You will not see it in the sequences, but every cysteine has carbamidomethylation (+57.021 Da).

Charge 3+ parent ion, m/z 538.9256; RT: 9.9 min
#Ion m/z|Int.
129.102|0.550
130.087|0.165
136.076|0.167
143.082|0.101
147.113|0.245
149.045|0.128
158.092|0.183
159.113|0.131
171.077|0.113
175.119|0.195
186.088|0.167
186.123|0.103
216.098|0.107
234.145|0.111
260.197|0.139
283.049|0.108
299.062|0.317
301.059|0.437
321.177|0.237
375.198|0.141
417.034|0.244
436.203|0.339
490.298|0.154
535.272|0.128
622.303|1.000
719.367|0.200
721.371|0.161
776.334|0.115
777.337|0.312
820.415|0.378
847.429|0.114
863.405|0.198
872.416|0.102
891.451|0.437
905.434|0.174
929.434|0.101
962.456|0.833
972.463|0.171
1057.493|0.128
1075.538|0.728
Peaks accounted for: 147.113 y1 +K | 234.145 y2 +S | 321.177 y3 +S | 436.203 y4 +D | 535.272 y5 +V | 622.303 y6 +S | 721.371 y7 +V | 216.098 b2 +NT | 129.102 y1-H2O | 130.087 y1-NH3 | 136.076 imm. Y
Best candidate: NTYKDGNTVSVDSSK - 0.99
Calculated monoisotopic mass: 1613.7533 Da | Precursor error: +1.0 ppm | Share of listed intensity explained: 33% | Species: Apis mellifera | Observed mass: 1613.755 Da

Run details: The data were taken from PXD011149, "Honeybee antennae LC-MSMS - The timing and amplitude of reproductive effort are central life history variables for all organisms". The sample derives from Apis mellifera. Proteins were cut into peptides with trypsin. Data acquired on Q Exactive.